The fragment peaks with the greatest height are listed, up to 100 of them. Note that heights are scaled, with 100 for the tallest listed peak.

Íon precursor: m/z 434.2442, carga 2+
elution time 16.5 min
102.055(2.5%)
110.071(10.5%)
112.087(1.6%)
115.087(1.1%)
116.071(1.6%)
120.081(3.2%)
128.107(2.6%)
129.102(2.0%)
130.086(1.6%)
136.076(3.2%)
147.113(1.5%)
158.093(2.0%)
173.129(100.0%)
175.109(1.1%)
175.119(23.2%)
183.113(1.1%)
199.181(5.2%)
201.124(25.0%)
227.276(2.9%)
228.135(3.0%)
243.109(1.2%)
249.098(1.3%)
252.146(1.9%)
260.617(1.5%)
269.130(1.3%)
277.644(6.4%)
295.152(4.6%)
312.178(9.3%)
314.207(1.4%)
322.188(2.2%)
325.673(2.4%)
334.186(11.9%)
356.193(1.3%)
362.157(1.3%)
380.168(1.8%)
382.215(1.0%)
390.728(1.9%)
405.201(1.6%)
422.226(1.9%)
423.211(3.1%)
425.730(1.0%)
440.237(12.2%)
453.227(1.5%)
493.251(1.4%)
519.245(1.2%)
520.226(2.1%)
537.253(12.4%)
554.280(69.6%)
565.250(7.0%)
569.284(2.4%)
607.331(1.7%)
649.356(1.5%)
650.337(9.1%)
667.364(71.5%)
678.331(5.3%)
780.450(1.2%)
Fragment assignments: {"imm. H": 110.071, "imm. R-NH3": 112.087, "y1-NH3": 158.093, "a2": 173.129, "y1": 175.119, "b2-H2O": 183.113, "b2": 201.124, "int(IN)": 228.135, "int(NQ)": 243.109, "y4-NH3++": 269.130, "y4++": 277.644, "y2-NH3": 295.152, "y2": 312.178, "b3": 314.207, "y5-NH3++": 325.673, "y5++": 334.186, "int(INQ)": 356.193, "int(NQH)": 380.168, "y6-NH3++": 382.215, "y6++": 390.728, "y3-H2O": 422.226, "y3-NH3": 423.211, "p-NH3++": 425.730, "y3": 440.237, "int(INQH)": 493.251, "y4-NH3": 537.253, "y4": 554.280, "y5-NH3": 650.337, "y5": 667.364, "y6": 780.450}
Peptide: SLINQHR
Assignment confidence: 0.99
Modified residues: none | Molecular formula: C36H62N14O11 | Share of listed intensity explained: 87% | Backbone bonds with an ion: 6 of 6 | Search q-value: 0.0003 | Neutral mass: 866.474 Da | Specificity: one end was not made by the enzyme | Order not shown by the fragments: none

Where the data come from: For digestion, trypsin was used. Ions fragmented via HCD.